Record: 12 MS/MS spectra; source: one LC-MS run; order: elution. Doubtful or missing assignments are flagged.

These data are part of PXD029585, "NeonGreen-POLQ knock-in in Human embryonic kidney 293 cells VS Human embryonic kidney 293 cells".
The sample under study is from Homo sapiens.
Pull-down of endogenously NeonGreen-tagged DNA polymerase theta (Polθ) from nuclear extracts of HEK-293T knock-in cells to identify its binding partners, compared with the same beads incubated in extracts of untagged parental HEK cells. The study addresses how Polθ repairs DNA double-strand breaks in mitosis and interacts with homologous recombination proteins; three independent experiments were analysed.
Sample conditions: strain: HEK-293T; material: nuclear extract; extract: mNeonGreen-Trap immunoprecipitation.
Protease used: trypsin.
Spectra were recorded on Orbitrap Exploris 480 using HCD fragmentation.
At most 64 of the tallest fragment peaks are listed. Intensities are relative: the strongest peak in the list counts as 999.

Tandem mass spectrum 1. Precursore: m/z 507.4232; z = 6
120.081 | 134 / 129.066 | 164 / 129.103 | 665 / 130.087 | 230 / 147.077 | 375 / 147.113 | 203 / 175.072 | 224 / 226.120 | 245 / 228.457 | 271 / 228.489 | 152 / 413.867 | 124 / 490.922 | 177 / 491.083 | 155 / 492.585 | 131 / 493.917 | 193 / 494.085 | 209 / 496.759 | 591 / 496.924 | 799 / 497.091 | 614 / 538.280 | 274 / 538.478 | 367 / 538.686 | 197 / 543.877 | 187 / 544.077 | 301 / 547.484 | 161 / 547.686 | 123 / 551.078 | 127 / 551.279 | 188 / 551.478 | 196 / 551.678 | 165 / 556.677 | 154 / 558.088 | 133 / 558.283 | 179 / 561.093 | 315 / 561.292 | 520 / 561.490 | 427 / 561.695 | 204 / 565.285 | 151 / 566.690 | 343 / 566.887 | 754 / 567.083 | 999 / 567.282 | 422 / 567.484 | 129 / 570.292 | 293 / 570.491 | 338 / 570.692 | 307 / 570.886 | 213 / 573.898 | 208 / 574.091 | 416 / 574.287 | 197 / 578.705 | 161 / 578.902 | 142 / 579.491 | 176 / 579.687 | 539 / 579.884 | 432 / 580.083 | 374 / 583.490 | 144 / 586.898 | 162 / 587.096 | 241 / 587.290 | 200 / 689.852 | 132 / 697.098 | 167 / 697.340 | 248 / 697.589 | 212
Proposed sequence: no peptide assigned

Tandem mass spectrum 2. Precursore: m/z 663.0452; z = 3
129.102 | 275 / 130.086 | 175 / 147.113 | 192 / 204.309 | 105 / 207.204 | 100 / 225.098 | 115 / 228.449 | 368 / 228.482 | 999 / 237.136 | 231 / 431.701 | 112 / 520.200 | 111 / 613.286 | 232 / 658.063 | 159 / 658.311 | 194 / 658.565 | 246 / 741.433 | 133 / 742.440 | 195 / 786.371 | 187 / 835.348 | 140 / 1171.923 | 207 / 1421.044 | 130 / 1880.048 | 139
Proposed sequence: unidentified

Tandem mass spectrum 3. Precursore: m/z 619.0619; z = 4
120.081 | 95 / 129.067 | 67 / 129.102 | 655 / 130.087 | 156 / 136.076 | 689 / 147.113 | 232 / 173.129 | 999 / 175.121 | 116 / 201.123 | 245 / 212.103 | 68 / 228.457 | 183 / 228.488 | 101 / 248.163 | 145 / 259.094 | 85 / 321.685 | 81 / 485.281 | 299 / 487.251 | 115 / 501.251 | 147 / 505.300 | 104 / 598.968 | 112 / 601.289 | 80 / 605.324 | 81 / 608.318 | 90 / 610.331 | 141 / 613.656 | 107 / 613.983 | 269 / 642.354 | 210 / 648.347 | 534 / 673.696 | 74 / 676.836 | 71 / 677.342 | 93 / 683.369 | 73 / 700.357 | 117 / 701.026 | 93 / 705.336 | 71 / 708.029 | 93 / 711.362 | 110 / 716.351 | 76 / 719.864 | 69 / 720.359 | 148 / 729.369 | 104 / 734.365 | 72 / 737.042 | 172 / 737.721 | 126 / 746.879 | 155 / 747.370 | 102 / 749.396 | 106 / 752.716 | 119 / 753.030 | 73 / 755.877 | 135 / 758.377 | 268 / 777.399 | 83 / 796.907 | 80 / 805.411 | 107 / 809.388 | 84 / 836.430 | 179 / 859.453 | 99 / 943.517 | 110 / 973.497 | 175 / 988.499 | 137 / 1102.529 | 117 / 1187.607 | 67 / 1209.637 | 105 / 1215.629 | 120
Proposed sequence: SLSSASSLDRHM(+15.99)LVHSGERPYK
Reliability: 0.90
Theoretical neutral mass: 2472.2180 Da
Source protein: Ras-responsive element-binding protein 1 (RREB1, Q92766)
Ions assigned: 129.102: y(1)-H2O, 130.087: y(1)-NH3, 136.076: imm. Y, 147.113: y(1), 173.129: a(2), 201.123: b(2), 487.251: y(8)++, 700.357: y(18)+++, 729.369: y(19)+++, 749.396: y(6), 758.377: y(20)+++, 836.430: y(7), 973.497: y(8)

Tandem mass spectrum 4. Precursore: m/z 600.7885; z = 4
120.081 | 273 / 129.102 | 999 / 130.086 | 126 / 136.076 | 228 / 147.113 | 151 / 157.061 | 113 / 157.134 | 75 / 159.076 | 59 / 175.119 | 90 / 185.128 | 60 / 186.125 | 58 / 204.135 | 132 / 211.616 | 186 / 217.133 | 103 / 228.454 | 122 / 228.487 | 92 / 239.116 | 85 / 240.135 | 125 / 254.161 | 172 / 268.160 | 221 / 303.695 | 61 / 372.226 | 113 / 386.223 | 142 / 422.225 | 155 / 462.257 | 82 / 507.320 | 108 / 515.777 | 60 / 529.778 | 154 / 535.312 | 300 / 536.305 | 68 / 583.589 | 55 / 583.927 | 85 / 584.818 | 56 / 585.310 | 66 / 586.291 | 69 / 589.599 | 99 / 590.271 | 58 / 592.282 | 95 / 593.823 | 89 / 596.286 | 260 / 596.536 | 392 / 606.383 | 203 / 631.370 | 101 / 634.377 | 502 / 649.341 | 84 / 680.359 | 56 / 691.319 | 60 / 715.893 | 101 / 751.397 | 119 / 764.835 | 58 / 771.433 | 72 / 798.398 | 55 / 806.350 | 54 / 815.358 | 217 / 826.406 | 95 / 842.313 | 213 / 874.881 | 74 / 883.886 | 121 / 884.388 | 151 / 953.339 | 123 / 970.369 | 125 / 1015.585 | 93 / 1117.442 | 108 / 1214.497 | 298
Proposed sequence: not identified

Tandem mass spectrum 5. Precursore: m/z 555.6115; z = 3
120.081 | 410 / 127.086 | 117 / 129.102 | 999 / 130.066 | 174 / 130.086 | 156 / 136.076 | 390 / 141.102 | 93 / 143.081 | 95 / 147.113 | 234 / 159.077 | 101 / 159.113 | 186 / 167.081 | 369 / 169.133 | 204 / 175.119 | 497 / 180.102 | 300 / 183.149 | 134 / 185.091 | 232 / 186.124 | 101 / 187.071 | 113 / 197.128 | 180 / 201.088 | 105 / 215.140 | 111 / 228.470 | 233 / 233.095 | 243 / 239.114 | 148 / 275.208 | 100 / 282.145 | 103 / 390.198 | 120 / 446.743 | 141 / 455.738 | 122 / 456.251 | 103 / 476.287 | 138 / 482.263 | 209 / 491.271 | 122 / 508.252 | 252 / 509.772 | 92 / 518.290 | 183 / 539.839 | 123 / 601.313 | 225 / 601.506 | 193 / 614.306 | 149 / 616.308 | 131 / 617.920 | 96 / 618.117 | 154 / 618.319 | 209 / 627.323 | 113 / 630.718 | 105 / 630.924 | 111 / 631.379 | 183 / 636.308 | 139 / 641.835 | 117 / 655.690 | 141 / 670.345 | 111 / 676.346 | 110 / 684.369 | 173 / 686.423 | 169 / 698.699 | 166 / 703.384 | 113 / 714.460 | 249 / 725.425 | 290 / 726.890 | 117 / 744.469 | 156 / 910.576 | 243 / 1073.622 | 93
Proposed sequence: unknown

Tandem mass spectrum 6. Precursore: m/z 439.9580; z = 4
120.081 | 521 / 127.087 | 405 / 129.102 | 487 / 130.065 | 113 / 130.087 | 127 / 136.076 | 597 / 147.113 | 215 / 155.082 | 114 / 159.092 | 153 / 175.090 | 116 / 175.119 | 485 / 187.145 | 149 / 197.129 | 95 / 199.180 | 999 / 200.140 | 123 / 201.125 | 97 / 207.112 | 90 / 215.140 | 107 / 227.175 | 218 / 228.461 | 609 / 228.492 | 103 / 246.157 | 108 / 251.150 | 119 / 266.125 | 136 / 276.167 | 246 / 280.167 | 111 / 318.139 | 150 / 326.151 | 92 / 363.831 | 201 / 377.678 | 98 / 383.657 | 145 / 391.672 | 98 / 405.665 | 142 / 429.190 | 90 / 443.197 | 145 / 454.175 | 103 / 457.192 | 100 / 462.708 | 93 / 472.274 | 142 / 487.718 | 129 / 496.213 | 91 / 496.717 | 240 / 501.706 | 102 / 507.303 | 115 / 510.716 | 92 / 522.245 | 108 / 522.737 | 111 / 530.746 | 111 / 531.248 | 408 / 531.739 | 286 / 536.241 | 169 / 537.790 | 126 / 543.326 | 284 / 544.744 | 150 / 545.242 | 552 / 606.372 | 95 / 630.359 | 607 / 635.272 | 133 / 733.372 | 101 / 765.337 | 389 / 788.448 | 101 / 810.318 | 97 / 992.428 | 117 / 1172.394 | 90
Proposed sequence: unknown

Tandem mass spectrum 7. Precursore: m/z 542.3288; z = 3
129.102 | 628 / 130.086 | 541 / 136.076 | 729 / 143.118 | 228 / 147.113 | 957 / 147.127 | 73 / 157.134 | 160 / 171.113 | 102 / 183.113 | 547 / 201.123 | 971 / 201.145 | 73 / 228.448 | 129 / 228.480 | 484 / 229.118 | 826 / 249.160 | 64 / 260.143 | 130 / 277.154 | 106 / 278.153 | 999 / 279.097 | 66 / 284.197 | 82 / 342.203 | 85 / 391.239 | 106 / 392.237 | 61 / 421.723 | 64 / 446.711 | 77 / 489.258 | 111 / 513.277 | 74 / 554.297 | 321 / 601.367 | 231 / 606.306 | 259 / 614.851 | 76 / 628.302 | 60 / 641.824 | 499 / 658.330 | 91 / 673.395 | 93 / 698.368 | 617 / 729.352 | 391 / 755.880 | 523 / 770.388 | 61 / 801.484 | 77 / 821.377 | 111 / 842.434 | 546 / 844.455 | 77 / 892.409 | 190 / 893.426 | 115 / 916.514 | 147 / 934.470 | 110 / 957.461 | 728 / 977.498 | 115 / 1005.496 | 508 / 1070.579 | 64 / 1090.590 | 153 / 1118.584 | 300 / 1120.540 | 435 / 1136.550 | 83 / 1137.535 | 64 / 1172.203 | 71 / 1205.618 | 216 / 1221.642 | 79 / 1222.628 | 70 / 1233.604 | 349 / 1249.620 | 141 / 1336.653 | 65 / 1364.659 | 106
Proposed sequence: LGLLGLANSLAIEGRK
Reliability: 0.35
Competing matches: something else 0.65
Ions assigned: 129.102: y(1)-H2O, 130.086: y(1)-NH3, 143.118: a(2), 147.113: y(1), 171.113: b(2), 284.197: b(3), 614.851: y(12)++, 673.395: y(6)

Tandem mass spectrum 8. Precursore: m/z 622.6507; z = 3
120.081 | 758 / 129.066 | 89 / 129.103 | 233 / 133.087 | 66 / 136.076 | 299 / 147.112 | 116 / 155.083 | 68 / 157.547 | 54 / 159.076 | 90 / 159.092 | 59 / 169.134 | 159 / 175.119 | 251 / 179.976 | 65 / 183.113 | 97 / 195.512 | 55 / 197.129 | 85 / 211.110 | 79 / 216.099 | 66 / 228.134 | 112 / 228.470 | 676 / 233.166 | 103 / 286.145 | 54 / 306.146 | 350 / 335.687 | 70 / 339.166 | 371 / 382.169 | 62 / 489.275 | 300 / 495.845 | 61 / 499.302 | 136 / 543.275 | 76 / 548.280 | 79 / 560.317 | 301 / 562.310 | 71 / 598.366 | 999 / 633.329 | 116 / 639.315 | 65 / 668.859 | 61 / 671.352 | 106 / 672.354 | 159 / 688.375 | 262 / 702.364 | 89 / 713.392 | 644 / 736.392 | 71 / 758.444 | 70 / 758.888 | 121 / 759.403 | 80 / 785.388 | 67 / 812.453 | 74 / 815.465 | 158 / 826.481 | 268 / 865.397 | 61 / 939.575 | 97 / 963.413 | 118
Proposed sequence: none found

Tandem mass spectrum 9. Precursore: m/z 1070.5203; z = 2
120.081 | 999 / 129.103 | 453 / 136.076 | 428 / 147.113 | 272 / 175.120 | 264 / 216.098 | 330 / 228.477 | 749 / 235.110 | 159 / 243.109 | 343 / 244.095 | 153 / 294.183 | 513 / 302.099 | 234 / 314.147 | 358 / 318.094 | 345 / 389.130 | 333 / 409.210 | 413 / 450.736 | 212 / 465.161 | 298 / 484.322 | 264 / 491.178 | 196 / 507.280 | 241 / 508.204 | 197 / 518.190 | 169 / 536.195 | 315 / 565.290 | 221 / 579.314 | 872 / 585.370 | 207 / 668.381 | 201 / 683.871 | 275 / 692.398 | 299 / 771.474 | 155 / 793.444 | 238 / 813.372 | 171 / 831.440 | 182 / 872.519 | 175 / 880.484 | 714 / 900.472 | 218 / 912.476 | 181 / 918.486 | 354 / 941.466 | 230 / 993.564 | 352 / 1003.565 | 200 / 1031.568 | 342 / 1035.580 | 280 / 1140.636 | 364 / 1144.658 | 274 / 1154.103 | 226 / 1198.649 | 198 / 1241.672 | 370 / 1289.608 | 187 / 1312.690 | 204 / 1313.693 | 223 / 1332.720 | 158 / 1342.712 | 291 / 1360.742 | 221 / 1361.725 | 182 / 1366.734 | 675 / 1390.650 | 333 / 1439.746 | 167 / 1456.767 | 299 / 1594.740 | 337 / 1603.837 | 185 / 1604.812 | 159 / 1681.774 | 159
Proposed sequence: none found

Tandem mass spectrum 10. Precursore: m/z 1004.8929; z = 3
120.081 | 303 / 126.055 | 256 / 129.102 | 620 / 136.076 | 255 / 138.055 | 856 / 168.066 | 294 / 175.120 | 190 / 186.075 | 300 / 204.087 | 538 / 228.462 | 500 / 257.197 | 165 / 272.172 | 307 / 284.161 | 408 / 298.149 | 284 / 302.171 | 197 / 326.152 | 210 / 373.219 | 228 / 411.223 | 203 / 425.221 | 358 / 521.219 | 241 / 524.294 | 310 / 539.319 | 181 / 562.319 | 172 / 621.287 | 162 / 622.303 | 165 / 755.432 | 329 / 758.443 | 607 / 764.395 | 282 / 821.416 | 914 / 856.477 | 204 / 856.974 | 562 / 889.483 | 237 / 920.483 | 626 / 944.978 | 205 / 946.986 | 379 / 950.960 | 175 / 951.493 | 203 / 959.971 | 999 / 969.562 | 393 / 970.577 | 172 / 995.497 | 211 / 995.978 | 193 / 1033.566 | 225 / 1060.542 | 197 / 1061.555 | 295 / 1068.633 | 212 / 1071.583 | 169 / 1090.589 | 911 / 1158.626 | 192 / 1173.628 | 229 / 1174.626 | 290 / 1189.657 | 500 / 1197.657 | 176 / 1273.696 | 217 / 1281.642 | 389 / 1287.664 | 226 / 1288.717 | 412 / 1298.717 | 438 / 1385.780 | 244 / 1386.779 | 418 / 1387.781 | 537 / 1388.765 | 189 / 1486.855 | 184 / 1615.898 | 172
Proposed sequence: unknown
Several fragments fit a peptide of similar m/z: KEVVEAVTIVETPPMVVVGIVGYVETPR, charge 3, m/z 1004.22; its peaks: 175.120: y(1), 272.172: y(2), 373.219: y(3), 755.432: b(7), 764.395: y(6), 821.416: y(7), 856.477: b(8), 920.483: y(8), 969.562: b(9), 1033.566: y(9), 1068.633: b(10), 1090.589: y(10), 1189.657: y(11), 1288.717: y(12), 1298.717: b(12), 1615.898: y(15)

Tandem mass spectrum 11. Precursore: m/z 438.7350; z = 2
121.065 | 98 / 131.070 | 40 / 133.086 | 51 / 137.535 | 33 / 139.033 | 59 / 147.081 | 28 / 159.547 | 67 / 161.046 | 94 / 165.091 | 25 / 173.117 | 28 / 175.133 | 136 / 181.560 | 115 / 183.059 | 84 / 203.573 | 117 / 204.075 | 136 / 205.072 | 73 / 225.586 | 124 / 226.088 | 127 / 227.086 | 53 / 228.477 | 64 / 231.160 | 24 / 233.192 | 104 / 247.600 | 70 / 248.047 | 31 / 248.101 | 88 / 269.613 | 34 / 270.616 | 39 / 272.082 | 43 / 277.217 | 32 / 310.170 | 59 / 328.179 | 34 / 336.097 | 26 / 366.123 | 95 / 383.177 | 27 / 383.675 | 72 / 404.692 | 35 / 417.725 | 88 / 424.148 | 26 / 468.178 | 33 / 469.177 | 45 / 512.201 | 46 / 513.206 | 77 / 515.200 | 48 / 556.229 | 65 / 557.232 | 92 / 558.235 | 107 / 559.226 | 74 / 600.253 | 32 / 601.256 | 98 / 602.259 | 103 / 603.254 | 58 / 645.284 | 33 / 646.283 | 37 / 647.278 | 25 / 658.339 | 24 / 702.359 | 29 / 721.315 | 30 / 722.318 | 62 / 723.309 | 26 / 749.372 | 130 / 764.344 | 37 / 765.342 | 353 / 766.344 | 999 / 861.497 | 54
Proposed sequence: none found

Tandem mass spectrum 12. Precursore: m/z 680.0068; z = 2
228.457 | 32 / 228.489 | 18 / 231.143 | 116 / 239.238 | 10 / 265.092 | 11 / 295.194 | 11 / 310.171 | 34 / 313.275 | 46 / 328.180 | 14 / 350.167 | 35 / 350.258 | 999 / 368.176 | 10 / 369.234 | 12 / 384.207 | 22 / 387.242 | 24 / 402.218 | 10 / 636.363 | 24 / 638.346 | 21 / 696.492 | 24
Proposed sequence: unassigned